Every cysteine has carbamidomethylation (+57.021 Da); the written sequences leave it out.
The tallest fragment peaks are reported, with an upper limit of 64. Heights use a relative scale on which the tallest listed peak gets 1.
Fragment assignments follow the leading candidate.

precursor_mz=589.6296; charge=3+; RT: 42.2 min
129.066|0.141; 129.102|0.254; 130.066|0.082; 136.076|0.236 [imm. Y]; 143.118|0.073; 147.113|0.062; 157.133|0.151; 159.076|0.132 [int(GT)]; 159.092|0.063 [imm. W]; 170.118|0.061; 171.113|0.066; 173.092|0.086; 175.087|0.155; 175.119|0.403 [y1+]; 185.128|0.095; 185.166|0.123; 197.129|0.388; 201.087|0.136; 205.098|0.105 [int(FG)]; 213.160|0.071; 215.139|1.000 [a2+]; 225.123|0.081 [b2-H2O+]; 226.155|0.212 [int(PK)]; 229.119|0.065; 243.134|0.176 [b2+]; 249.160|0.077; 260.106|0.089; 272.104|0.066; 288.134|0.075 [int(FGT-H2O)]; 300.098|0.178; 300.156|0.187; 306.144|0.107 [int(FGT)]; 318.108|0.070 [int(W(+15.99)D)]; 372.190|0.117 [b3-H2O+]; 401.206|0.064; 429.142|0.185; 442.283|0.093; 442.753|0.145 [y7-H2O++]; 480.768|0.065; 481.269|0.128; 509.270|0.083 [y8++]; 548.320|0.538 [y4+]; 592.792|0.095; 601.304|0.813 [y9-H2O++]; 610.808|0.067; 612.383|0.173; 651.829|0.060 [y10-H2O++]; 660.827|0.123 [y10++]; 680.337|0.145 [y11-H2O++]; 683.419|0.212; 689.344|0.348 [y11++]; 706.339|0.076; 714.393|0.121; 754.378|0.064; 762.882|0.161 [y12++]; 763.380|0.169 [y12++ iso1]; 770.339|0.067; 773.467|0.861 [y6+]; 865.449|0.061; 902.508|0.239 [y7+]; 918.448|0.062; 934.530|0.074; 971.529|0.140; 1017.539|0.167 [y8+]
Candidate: EIFGTW(+15.99)DEPKPYIR, probability 0.75 / other, probability 0.25
Neutral mass: 1765.867 Da

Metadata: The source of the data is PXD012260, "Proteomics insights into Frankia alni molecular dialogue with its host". Derived from Frankia alni ACN14a. Experimental condition: strain: ACN14a. The enzyme used for digestion was trypsin. MS used: Q Exactive.